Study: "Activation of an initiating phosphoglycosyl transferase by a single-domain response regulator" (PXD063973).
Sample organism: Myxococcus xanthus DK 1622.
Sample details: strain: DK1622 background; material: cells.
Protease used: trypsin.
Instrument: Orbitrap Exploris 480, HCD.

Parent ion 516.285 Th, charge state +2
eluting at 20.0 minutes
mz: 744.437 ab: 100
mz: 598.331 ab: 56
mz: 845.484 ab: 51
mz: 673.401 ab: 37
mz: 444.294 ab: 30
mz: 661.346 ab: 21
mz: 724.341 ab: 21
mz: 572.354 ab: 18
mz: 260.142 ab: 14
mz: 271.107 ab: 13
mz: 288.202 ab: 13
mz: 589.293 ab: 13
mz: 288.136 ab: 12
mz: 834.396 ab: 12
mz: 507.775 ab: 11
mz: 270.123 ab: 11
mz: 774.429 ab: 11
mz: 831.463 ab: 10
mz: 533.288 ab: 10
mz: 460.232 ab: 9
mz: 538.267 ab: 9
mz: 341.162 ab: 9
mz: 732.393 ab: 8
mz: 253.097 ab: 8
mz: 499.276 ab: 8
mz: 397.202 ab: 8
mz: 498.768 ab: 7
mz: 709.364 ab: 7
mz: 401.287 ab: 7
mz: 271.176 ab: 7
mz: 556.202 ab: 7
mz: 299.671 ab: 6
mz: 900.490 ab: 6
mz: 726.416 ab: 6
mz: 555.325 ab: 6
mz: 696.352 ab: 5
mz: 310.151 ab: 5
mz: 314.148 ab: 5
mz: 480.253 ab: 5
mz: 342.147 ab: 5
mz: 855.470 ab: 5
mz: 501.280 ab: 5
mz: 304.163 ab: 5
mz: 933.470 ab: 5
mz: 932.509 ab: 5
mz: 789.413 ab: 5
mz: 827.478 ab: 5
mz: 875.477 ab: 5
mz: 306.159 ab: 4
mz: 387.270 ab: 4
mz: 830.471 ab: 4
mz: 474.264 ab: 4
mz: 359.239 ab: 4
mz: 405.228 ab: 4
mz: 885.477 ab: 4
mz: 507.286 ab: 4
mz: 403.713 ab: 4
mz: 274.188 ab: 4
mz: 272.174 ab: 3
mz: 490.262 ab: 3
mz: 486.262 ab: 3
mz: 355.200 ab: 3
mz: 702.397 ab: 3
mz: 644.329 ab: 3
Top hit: WTATQGVLR
Estimated probability: 99%
Mods: none
Molecular formula: C46H74N14O13
Theoretical neutral mass: 1030.5560 Da
Cleavages seen: 7 of 8
Source protein: Non-ribosomal peptide synthase/polyketide synthase (MXAN_4299, Q1D4E9)
Organism: Myxococcus xanthus
Observed mass: 1030.555 Da
Order taken from the database: L8-R9
Matched peaks:
| m/z | ion |
|---|---|
| 260.14 | a2 |
| 270.12 | b2-H2O |
| 271.18 | y2-NH3 |
| 288.14 | b2 |
| 288.20 | y2 |
| 341.16 | b3-H2O |
| 387.27 | y3 |
| 444.29 | y4 |
| 507.29 | prec-H2O²⁺ |
| 507.78 | prec-NH3²⁺ |
| 555.33 | y5-NH3 |
| 572.35 | y5 |
| 673.40 | y6 |
| 744.44 | y7 |
| 827.48 | y8-H2O |
| 845.48 | y8 |